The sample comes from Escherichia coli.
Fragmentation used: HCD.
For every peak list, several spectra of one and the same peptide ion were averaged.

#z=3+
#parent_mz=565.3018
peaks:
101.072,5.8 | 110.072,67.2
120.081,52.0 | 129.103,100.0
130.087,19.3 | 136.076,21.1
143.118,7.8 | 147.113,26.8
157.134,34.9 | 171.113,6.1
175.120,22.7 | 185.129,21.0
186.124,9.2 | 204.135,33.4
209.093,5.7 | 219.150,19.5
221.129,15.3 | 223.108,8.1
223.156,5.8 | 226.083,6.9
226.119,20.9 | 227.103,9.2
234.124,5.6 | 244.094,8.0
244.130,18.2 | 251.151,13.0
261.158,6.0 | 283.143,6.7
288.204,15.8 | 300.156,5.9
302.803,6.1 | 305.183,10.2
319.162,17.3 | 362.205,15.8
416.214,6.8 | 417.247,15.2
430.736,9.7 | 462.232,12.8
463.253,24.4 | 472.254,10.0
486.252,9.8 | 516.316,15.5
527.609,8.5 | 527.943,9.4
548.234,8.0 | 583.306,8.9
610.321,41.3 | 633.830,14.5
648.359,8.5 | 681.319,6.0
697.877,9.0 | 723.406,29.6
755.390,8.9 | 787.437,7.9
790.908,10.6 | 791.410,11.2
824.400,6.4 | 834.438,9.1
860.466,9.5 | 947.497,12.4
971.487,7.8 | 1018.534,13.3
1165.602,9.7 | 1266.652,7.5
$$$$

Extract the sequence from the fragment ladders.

In neutral form, the 3+ precursor at m/z 565.3018 has a mass of 1692.884 Da.

From a start of water plus a proton (19.018), the y ions read from the C-terminal end:
y1 147.113: +128.095 = K
y2 204.135: +57.022 = G
y3 305.183: +101.048 = T
y4 362.205: +57.022 = G
y5 463.253: +101.048 = T
y6 610.321: +147.068 = F
y7 723.406: +113.085 = L/I
y8 860.466: +137.060 = H
y9 947.497: +87.031 = S
y10 1018.534: +71.037 = A
y11 1165.602: +147.068 = F
y12 1266.652: +101.050 = T
Difference between MH+ and the last y ion: 427.24 = a gap, not read here

b-ion series, N-terminus onward, starting at 1.007 (a proton):
b2 185.129: +184.122 = a gap consistent with A + L/I
b3 300.156: +115.027 = D
b(n) 834.438: +534.282 = a gap, not read here

Given the precursor mass, the b ion at 300.156 and the y ion at 1266.652 break bonds that are 128.09 apart: K

Result: (184.122 Da)DKTFASHLFTGTGK, incomplete where a mass is shown. Read L as L or I.

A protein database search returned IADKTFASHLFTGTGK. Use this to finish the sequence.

The gap of 184.122 is IA, calculated 184.121.
Whole peptide: calculated 1692.884 Da, measured 1692.884.

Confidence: 99%
Peak labels: 110.072 imm(H), 120.081 imm(F), 129.103 y1-H2O, 130.087 y1-NH3, 147.113 y1, 157.134 a2, 185.129 b2, 186.124 y2-H2O, 204.135 y2, 223.156 internal HL-CO, 244.130 internal DK, 251.151 internal HL, 261.158 internal LF, 300.156 b3, 305.183 y3, 362.205 y4, 416.214 internal ADKT, 430.736 y8^2, 463.253 y5, 486.252 b9^2, 527.609 y15^3, 527.943 y15^3 M+1, 583.306 y11^2, 610.321 y6, 633.830 y12^2, 697.877 y13^2, 723.406 y7, 755.390 y14^2, 790.908 y15^2, 791.410 y15^2 M+1, 834.438 b8, 860.466 y8, 947.497 y9, 1018.534 y10, 1165.602 y11, 1266.652 y12